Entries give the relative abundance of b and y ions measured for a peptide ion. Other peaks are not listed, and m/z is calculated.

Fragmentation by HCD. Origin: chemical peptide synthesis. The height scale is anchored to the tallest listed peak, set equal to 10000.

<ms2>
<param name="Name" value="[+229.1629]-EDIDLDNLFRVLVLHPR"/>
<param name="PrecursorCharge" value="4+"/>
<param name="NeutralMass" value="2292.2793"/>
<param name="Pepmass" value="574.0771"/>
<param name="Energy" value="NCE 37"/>
<masses>175.119 205.119 261.661 272.172 359.213 409.231 417.271 455.282 474.240 495.322 522.315 568.856 587.324 621.383 625.398 682.420 702.351 730.883 734.467 739.933 780.417 796.475 815.435 833.536 836.959 853.989 886.493 930.462 943.035 1044.505</masses>
<heights>1400 900 300 3701 800 2400 200 100 7100 500 3000 3701 3301 1801 2300 5898 10000 1600 700 6602 1300 1899 600 500 2000 1200 1300 1200 400 500</heights>
<assignment>"y1" "y3++" "y4++" "y2" "b1" "y3" "y7++" "y11+++" "b2" "y8++" "y4" "y9++" "b3" "y5" "y10++" "y11++" "b4" "b10++" "y6" "y12++" "b11++" "y13++" "b5" "y7" "b12++" "y14++" "b13++" "b6" "b14++" "b7"</assignment>
</ms2>

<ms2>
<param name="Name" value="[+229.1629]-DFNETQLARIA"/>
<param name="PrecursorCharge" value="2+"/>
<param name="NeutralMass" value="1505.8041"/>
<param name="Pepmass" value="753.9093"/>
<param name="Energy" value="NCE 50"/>
<masses>203.139 345.197 359.240 430.277 492.266 543.361 606.308 671.420 735.351 772.468 836.399 964.457 1162.621</masses>
<heights>800 10000 900 500 2600 200 3601 100 2400 300 800 400 200</heights>
<assignment>"y2" "b1" "y3" "y4" "b2" "y5" "b3" "y6" "b4" "y7" "b5" "b6" "y10"</assignment>
</ms2>

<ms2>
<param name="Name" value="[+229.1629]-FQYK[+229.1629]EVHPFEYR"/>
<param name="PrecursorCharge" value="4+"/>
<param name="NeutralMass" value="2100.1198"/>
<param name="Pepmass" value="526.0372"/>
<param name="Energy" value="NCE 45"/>
<masses>175.119 338.182 356.177 377.239 467.225 505.297 513.313 577.834 614.293 627.368 668.361 695.898 711.346 848.405 947.473 1025.618 1076.516 1154.661</masses>
<heights>5098 8901 900 3000 3000 5400 4800 10000 8198 1500 1600 200 7402 500 200 300 200 500</heights>
<assignment>"y1" "y2" "y5++" "b1" "y3" "b2" "b4++" "b5++" "y4" "b6++" "b3" "b7++" "y5" "y6" "y7" "b4" "y8" "b5"</assignment>
</ms2>

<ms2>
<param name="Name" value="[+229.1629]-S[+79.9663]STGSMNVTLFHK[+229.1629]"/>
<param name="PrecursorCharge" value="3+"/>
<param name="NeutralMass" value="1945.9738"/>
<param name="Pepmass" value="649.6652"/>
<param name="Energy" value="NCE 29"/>
<masses>257.171 330.705 376.276 387.247 397.169 437.771 487.305 513.335 544.327 585.248 642.270 660.403 729.302 773.487 775.914 860.342 874.535 974.385 1073.454 1434.654</masses>
<heights>5400 4600 8501 1899 800 2900 1100 10000 400 400 400 8701 800 2300 500 600 2200 2300 600 600</heights>
<assignment>"y2++" "y3++" "y1" "y4++" "b1" "y5++" "y6++" "y2" "y7++" "b3" "b4" "y3" "b5" "y4" "y12++" "b6" "y5" "b7" "b8" "b11"</assignment>
</ms2>